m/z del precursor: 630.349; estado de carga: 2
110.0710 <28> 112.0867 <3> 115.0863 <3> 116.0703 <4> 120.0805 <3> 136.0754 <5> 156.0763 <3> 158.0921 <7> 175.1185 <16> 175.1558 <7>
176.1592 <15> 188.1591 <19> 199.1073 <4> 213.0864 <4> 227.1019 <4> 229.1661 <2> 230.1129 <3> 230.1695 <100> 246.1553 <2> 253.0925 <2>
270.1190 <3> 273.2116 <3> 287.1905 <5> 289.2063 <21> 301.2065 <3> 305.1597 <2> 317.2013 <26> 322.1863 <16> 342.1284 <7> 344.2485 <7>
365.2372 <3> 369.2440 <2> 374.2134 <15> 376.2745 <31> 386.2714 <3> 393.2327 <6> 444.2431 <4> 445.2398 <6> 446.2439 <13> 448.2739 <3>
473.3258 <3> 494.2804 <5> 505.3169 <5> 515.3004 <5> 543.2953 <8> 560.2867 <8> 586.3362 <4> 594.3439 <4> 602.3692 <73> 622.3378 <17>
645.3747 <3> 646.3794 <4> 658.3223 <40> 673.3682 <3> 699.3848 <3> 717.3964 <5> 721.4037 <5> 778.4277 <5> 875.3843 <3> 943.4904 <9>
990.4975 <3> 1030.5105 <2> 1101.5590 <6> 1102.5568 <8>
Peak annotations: 230.17: cleaved tag, 289.21: a1, 317.20: b1, 342.13: int. PED, 376.27: y1, 505.32: y2, 515.30: a3, 543.30: b3, 602.37: y3, 658.32: b4, 699.38: y4-H2O, 717.40: y4, 943.49: y6
Ranking:
1. (tmt)-SPEDPEK(tmt) | 98%
Elemental formula: C49[13C]8H92N10[15N]2O19
Monoisotopic mass: 1258.6811 Da
Bonds covered: 5 of 6
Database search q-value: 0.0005
Precursor neutral mass: 1258.683 Da
Order not shown by the fragments: P2-E3

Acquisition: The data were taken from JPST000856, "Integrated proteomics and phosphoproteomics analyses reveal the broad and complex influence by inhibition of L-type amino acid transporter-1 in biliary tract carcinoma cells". Sample from Homo sapiens. Sample conditions: strain: KKU-213; material: biliary tract cancer cells; extract: whole proteome. Proteins were cut into peptides with trypsin. The instrument in this experiment was Q Exactive.